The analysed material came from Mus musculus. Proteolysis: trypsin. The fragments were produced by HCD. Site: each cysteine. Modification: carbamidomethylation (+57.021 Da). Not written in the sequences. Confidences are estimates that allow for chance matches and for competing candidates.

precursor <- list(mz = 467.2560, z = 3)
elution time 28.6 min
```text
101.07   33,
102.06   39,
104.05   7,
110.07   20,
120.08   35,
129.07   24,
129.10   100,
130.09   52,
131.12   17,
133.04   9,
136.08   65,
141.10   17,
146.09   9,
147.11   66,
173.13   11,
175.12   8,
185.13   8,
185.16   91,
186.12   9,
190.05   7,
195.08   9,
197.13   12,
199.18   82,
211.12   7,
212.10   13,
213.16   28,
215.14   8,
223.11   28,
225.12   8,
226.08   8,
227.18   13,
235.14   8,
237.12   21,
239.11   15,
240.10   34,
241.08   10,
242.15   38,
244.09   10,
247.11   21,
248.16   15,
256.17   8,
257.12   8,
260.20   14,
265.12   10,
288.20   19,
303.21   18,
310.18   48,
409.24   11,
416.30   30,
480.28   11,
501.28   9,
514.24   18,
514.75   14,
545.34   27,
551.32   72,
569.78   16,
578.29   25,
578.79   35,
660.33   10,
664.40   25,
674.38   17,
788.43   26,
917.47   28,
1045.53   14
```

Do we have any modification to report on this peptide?
No modification to report.

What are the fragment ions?
147.11 (y1 +K); 303.21 (y2 +R); 416.30 (y3 +L); 545.34 (y4 +E); 674.38 (y5 +E); 788.43 (y6 +N); 917.47 (y7 +E); 1045.53 (y8 +Q); 227.18 (b2 +LL); 129.10 (y1-H2O); 130.09 (y1-NH3); 514.75 (y8-NH3 2+); 578.29 (y9-H2O 2+); 578.79 (y9-NH3 2+); 199.18 (a2); 101.07 (immonium Q); 102.06 (immonium E)

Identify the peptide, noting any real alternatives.
* LLQQENEELRK (0.99)

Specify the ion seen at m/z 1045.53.
m/z 1045.53, ion y8, the last 8 residues (QENEELRK), charge 1+.

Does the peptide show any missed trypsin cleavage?
1 altogether: after R10.

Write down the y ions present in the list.
y1, y2, y3, y4, y5, y6, y7 and y8.

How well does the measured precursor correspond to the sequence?
Taking 467.2562 as the calculated m/z, the error equals -0.4 ppm.